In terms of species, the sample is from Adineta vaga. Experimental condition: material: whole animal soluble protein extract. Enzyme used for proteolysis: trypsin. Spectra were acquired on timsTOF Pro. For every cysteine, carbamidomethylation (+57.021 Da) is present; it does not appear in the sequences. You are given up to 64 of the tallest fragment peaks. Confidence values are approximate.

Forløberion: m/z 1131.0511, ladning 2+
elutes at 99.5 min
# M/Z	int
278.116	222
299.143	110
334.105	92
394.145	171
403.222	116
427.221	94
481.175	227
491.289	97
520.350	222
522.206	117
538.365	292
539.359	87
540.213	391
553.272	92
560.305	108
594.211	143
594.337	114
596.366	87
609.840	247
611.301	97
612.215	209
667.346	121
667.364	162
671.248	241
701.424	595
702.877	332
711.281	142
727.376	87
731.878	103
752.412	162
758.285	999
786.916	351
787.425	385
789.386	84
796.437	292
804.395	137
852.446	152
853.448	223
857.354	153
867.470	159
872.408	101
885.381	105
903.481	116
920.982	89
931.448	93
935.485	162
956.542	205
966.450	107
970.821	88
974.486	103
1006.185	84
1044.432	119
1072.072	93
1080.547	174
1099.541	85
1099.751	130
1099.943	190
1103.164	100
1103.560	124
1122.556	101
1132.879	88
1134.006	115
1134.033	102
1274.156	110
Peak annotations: 278.116 = y2+ +MQ, 540.213 = y4+ +FD, 671.248 = y5+ +M, 758.285 = y6+ +S, 857.354 = y7+ +V, 538.365 = b5+, 701.424 = b6+ +Y, 956.542 = b9+ +PAS, 522.206 = y4-H2O+, 520.350 = b5-H2O+, 394.145 = int. MFD, 481.175 = int. SMFD, 491.289 = int. ITIY
What it could be:
1. LPITIYPASYVDAVSMFDMQ (probable)
Calculated monoisotopic mass: 2260.0796 Da | Backbone bonds with an ion: 8 of 19 | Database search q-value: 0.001 | Neutral mass: 2260.088 Da | Cleavage: one end was not made by the enzyme | Order taken from the database: L1-I5, P7-S9, Y10-A13, F17-D18, M19-Q20